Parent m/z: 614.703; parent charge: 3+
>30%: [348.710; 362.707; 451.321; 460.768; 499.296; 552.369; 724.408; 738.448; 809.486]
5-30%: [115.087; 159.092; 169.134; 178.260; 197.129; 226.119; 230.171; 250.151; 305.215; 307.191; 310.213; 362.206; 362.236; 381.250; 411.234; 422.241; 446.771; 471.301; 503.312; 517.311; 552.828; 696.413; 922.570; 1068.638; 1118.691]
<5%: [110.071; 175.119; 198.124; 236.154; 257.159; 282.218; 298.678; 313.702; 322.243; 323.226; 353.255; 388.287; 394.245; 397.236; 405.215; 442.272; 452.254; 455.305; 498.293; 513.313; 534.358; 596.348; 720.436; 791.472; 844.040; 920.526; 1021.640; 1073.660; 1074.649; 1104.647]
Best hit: [TMTpro]-GHPQPVIAWTK[TMTpro] (0.99)
Molecular formula: C74[13C]14H138N18[15N]4O20
Monoisotopic mass: 1841.0809 Da
Source protein: Peroxidasin homolog (Pxdn, Q3UQ28)
Precursor neutral mass: 1841.087 Da
Explained peaks: imm H = 110.071, imm W = 159.092, internal PV-CO = 169.134, internal PV = 197.129, internal PQ-CO = 198.124, internal PQ = 226.119, b2++ = 250.151, b3++ = 298.678, cleaved tag = 305.215, internal PVI = 310.213, b1 = 362.236, b4++ = 362.707, internal PVIA = 381.250, b5++ = 411.234, internal PQPV = 422.241, y1 = 451.321, b6-NH3++ = 452.254, b6++ = 460.768, a2 = 471.301, b2 = 499.296, b7++ = 517.311, y2-H2O = 534.358, y2 = 552.369, b8++ = 552.828, b3 = 596.348, a4 = 696.413, y3-H2O = 720.436, b4 = 724.408, y3 = 738.448, y4-H2O = 791.472, y4 = 809.486, b6 = 920.526, y5 = 922.570, y6 = 1021.640, b8 = 1104.647, y7 = 1118.691

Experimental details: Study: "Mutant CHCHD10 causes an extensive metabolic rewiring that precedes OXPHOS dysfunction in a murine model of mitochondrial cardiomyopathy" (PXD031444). The sample is from Mus musculus. Sample conditions: material: heart. Cleaved with trypsin. Instrument: Orbitrap Fusion Lumos, HCD.